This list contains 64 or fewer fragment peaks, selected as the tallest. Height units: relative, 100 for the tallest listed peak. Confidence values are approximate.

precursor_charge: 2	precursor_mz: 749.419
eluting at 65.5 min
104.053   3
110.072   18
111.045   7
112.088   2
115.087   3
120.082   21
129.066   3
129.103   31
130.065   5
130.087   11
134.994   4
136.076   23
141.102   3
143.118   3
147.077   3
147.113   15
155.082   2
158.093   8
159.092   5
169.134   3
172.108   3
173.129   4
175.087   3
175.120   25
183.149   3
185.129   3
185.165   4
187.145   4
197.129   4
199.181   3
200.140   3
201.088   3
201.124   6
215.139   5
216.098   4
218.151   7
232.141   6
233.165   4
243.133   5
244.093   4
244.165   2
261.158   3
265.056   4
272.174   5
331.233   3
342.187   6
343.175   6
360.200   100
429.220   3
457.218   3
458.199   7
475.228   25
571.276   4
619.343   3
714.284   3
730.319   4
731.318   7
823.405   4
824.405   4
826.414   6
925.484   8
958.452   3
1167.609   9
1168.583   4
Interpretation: RGDELPTGVLELAK - confident
Theoretical neutral mass: 1496.8199 Da | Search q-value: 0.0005 | Precursor neutral mass: 1496.823 Da | Residues the ladder does not order: R1-E4, P6-G8, L10-E11
Peak labels:
| m/z | ion |
|---|---|
| 112.088 | immonium R-NH3 |
| 129.103 | y1-H2O |
| 130.087 | y1-NH3 |
| 147.113 | y1 |
| 200.140 | y2-H2O |
| 201.124 | y2-NH3 |
| 218.151 | y2 |
| 331.233 | y3 |
| 458.199 | b4 |
| 571.276 | b5 |
| 826.414 | b8 |
| 925.484 | b9 |
| 1167.609 | b11 |

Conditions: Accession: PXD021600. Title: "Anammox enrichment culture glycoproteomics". The study covers Candidatus Kuenenia stuttgartensis and Candidatus Brocadia sapporoensis. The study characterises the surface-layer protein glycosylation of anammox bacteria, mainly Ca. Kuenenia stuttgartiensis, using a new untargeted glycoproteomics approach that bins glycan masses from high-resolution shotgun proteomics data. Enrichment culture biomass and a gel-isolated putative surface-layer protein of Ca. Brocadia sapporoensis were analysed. Experimental condition: material: enrichment culture biomass. The peptides come from proteins digested with trypsin. Acquisition: HCD on Q Exactive.